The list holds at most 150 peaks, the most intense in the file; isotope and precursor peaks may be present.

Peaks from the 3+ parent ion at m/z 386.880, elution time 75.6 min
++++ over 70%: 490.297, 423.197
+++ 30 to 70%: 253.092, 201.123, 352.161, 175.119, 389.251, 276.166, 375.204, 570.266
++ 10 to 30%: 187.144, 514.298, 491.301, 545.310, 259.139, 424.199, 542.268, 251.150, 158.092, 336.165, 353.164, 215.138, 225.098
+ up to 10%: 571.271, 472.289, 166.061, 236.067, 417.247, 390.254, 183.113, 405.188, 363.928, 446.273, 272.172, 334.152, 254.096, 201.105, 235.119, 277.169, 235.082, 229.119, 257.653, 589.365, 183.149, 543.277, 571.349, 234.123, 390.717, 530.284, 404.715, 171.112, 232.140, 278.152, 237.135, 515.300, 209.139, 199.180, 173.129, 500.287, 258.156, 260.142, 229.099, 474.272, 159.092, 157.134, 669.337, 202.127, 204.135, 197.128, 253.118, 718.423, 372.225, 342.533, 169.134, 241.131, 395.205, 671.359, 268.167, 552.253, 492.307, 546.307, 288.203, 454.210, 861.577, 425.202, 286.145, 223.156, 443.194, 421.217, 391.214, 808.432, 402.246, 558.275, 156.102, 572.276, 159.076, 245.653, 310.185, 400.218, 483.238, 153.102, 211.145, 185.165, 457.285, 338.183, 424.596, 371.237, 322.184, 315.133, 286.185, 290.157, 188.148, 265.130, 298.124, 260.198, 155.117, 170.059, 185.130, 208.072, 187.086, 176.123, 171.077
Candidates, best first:
1. DHVAFVTLTR 0.99
PTMs: none
Formula: C52H83N15O15
Theoretical neutral mass: 1157.6193 Da
Share of listed intensity explained: 72%
Source protein: Enoyl-CoA hydratase/isomerase family protein (SPO3025, Q5LP27)
Neutral mass: 1157.618 Da
Order not shown by the fragments: D1-H2
Peak labels:
158.09,y1-NH3
171.11,VA internal
173.13,VT-CO internal
175.12,y1
176.12,y1 13C
183.11,VT-H2O internal
187.14,TL-CO internal
188.15,TL-CO internal 13C
197.13,TL-H2O internal
201.12,VT internal
202.13,VT internal 13C
209.14,HV-CO internal
215.14,TL internal
225.10,a2
235.08,b2-H2O
237.14,HV internal
245.65,y4^2+
253.09,b2
254.10,b2 13C
258.16,y2-H2O
259.14,y2-NH3
260.14,y2-NH3 13C
276.17,y2
277.17,y2 13C
286.19,y5-H2O^2+
334.15,b3-H2O
352.16,b3
353.16,b3 13C
371.24,y3-H2O
372.23,y3-NH3
389.25,y3
390.25,y3 13C
395.21,a4
405.19,b4-H2O
417.25,VAFV internal
423.20,b4
424.20,b4 13C
425.20,b4 13C2
472.29,y4-H2O
490.30,y4
491.30,y4 13C
492.31,y4 13C2
542.27,a5
552.25,b5-H2O
570.27,b5
571.27,b5 13C
571.35,y5-H2O
572.28,b5 13C2
589.37,y5
669.34,b6
718.42,y6-H2O

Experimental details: Organisms in this study: Alteromonas macleodii and Ruegeria pomeroyi DSS-3. Sample conditions: strain: DSS-3; material: cells; medium: acetate. For digestion, trypsin was used. Acquisition was done on Orbitrap Fusion.